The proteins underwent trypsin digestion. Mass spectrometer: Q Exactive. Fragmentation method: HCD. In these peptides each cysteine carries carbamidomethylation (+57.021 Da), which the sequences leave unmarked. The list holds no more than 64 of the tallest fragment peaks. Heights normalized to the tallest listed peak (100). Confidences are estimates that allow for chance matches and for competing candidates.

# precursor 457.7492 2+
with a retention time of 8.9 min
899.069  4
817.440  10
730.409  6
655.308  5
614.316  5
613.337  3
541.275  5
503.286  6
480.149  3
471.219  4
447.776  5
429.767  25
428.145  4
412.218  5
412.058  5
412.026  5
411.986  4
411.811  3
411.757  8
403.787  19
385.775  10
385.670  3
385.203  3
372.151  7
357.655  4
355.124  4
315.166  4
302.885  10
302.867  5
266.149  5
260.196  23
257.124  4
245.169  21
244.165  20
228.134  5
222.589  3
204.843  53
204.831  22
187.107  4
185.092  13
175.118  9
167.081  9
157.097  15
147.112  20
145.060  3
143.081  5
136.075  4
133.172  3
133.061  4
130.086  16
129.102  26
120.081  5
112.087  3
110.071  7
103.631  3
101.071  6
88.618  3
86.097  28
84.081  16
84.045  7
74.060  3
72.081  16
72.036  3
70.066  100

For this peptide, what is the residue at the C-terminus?
Lysine (K)

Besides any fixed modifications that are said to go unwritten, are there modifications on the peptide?
Yes. What should be reported: an acetaldehyde adduct on the N-terminus.

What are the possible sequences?
1. (+26.02)-ASLNNEIK | good, 90%

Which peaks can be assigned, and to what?
70.066: a1+, 84.045: imm(E-H2O), 84.081: imm(K-NH3), 86.097: imm(L/I), 129.102: y1-H2O+, 130.086: y1-NH3+, 147.112: y1+, 157.097: a2+, 167.081: b2-H2O+, 185.092: b2+, 260.196: y2+, 315.166: internal SLN, 412.218: b4+, 471.219: internal LNNE, 503.286: y4+, 655.308: b6+, 730.409: y6+, 817.440: y7+

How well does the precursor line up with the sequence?
Calculated m/z: 457.7507; error: -3.3 ppm.

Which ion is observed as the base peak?
For m/z 70.066, the assignment is a1+: the first residue (A), charge 1+, minus CO.